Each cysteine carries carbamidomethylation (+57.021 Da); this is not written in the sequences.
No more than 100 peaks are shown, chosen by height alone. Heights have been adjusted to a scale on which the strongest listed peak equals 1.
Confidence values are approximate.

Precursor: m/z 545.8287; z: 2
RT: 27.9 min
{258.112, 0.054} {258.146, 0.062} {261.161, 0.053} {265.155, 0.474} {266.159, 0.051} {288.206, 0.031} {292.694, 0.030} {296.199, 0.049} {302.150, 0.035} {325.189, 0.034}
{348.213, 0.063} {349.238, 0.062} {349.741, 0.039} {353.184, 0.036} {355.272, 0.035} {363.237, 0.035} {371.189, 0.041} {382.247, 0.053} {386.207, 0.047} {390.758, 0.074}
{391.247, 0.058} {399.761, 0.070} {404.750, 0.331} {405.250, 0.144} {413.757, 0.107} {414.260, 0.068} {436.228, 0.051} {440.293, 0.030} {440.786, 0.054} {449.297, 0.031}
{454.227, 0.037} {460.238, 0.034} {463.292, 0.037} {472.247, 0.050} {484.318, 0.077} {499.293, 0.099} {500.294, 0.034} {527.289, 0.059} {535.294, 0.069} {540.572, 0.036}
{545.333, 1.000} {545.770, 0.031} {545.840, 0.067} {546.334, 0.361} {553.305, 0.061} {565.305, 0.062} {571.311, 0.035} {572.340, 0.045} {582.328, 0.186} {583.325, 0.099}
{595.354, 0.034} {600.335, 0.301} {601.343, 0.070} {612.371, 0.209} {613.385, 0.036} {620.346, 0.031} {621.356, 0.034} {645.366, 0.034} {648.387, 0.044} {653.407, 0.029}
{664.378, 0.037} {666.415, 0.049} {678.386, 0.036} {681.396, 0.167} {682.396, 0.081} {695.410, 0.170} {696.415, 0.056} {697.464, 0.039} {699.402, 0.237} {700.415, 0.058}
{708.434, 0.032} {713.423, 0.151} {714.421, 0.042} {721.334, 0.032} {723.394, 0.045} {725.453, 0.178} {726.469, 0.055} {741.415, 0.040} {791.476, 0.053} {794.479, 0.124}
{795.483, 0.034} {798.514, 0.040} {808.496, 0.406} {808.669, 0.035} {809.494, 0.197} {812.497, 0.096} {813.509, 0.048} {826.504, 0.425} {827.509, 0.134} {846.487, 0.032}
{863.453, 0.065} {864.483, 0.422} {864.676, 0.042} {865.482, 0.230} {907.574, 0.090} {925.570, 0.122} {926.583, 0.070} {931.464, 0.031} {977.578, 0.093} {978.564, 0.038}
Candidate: IIKEQLTVF 99%
Mass error: -0.5 ppm | Intensity explained: 42% | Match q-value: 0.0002 | From protein: DNA-directed RNA polymerase subunit alpha (rpoA, Q1D748) | Organism: Myxococcus xanthus | Precursor neutral mass: 1089.643 Da
Assignments:
265.155: y_2
826.504: b_7
864.483: y_7
808.496: b_7-H2O
404.750: b_7-H2O 2+
865.482: y_7 isotope
612.371: b_5
809.494: b_7-H2O isotope
725.453: b_6
405.250: b_7-H2O 2+ isotope
827.509: b_7 isotope
925.570: b_8
413.757: b_7 2+
977.578: y_8
907.574: b_8-H2O
484.318: b_4
414.260: b_7 2+ isotope
258.146: internal-KE
266.159: y_2 isotope
386.207: internal-KEQ
798.514: a_7
697.464: a_6
463.292: b_8 2+
363.237: b_6 2+
355.272: b_3
595.354: b_5-NH3
846.487: y_7-H2O
708.434: b_6-NH3

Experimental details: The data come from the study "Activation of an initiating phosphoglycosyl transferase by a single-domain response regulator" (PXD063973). This one is from Myxococcus xanthus DK 1622. Sample conditions: strain: DK1622 background; material: cells. Proteins were proteolysed with trypsin. The peptide ions were fragmented by HCD; the mass spectrometer was Orbitrap Exploris 480.